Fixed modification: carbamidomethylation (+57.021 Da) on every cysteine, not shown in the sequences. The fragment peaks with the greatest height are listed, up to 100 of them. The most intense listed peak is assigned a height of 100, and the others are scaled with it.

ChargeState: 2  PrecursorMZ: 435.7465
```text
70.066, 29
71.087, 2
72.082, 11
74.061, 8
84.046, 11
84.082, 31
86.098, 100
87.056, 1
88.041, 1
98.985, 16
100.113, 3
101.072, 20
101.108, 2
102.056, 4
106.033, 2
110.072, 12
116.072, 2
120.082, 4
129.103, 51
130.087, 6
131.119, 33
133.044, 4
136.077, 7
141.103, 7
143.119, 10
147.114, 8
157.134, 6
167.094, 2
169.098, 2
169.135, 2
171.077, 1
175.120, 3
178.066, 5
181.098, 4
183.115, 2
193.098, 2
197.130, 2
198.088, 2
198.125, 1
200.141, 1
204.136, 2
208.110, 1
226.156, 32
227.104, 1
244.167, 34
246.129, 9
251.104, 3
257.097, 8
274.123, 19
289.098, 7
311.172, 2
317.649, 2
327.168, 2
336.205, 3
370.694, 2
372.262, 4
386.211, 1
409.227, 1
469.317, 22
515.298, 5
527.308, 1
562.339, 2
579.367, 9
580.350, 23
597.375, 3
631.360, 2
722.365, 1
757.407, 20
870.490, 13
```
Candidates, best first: {"LCQPKPK": "almost certain"}
Modified residues: only the fixed ones | Molecular formula: C38H67N11O10S | Calculated monoisotopic mass: 869.4793 Da | Cleavages seen: 6 of 6 | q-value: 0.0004
Fragment annotation:
ion	m/z
immonium L/I	86.098
y1-H2O	129.103
y2	244.167
y2-H2O	226.156
immonium K-NH3	84.082
immonium P	70.066
y5-NH3	580.350
y4	469.317
y6	757.407
immonium Q	101.072
b2	274.123
precursor	870.490
immonium Q-NH3	84.046
a2	246.129
y1	147.114
internal CQ	289.098
y1-NH3	130.087
y3	372.262
immonium C(cam)	133.044
y5	597.375
immonium K	101.108
y6-NH3(2+)	370.694

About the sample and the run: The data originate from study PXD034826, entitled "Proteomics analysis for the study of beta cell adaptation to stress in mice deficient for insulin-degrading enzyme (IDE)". The sample under study is from Mus musculus. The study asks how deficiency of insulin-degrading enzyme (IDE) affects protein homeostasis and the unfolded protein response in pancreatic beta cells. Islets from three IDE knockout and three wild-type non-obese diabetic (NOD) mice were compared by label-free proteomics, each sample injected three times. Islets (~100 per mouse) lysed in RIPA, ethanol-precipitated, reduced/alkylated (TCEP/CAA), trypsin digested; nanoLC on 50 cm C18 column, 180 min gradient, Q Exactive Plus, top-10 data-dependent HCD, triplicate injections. Conditions of this sample: strain: NOD; material: pancreatic islets. Protein digestion was performed with trypsin. The software merged each recognised isotope cluster into one peak at charge 1.